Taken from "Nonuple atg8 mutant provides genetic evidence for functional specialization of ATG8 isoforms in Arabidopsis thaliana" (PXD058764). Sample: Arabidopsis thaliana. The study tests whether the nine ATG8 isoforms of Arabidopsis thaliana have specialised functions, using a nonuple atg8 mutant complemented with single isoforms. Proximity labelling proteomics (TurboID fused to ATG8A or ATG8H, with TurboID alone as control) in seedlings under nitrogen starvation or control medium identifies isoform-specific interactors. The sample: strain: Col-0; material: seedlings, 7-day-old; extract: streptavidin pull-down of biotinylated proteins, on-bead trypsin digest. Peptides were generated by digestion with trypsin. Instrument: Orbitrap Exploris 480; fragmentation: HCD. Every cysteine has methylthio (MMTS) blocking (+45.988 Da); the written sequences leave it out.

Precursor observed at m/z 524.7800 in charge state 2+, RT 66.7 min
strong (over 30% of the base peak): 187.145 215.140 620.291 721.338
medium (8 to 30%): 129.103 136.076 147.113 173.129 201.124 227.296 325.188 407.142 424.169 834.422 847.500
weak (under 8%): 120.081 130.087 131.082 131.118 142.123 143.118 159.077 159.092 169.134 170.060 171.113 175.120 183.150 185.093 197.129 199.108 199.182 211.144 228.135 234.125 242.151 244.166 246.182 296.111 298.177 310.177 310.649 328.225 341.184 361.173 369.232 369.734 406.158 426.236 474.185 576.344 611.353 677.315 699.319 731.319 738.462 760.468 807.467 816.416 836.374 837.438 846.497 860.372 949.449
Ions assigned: 147.11 = y(1); 296.11 = y(2); 424.17 = y(3); 620.29 = y(5); 310.65 = y(5)++; 721.34 = y(6); 361.17 = y(6)++; 834.42 = y(7); 215.14 = b(2); 328.23 = b(3); 129.10 = y(1)-H2O; 130.09 = y(1)-NH3; 406.16 = y(3)-H2O; 407.14 = y(3)-NH3; 816.42 = y(7)-H2O; 197.13 = b(2)-H2O; 187.15 = a(2); 171.11 = int(TP-CO); 199.11 = int(TP); 228.14 = int(VQ); 298.18 = int(TPV); 325.19 = int(PVQ); 426.24 = int(TPVQ); 474.19 = int(PVQC)
Potential peptides:
1) TLITPVQCK - 0.99
Mass error: -0.2 ppm | Share of listed intensity explained: 67% | Backbone bonds with an ion: 6 of 8 | Stretches of unproven order: T1-L2, P5-V6